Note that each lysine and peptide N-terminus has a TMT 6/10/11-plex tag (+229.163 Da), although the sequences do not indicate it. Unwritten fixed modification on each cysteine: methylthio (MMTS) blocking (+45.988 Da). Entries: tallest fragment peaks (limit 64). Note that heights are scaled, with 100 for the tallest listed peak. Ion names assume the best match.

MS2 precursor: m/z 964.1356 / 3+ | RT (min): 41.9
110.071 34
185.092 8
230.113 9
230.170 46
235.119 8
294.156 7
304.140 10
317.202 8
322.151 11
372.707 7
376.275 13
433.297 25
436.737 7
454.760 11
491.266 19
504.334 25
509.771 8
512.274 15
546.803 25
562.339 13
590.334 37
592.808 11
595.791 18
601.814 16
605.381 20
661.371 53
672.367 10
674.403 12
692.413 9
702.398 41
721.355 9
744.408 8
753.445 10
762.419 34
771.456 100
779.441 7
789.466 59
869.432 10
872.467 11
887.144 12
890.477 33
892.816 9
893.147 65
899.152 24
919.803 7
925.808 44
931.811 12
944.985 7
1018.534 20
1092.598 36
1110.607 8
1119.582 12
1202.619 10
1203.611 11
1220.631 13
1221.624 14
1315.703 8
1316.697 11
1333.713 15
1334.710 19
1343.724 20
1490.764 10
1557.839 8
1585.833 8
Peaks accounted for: immonium H 110.07, internal-PS 185.09, internal-TQ 230.11, intact tag 230.17, internal-HP 235.12, internal-HPS-H2O 304.14, b1 317.20, internal-HPS 322.15, y1 376.28, y2 433.30, y7-H2O^2 454.76, b3 491.27, y3 504.33, y9-H3PO4^2 546.80, a4 562.34, b4 590.33, y9^2 595.79, y4 605.38, b5 661.37, y5-H2O 674.40, y5 692.41, b6-H2O 744.41, b6 762.42, y6-H2O 771.46, y6 789.47, b7-H2O 872.47, b7 890.48, b8 1018.53, y9-H3PO4 1092.60, b9 1119.58, b10-H2O 1202.62, b10-NH3 1203.61, b10 1220.63, b10+i 1221.62, b11-H2O 1315.70, b11-NH3 1316.70, b11 1333.71, b11+i 1334.71
Best candidate: SSSVATQQTTLSS[+79.9663]IPS[+79.9663]HPSTAGK
Posterior probability: 0.35
Other candidates: SSSVATQQTTLSS[+79.9663]IPSHPS[+79.9663]TAGK (0.25); SSSVATQQTTLS[+79.9663]SIPS[+79.9663]HPSTAGK (0.20); SSSVATQQTTLS[+79.9663]SIPSHPS[+79.9663]TAGK (0.15)
The doubt is over which residue is modified.

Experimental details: Sample organism: Mus musculus. Conditions of this sample: strain: C57BL/6J; material: quadriceps muscle; extract: TiO2 phosphopeptide enrichment (acetyl-lysine flow-through); sex: female; mixed groups: young, aged, aged + Corylin, pooled reference. The peptides result from digestion with trypsin. Spectra from Orbitrap Fusion Lumos.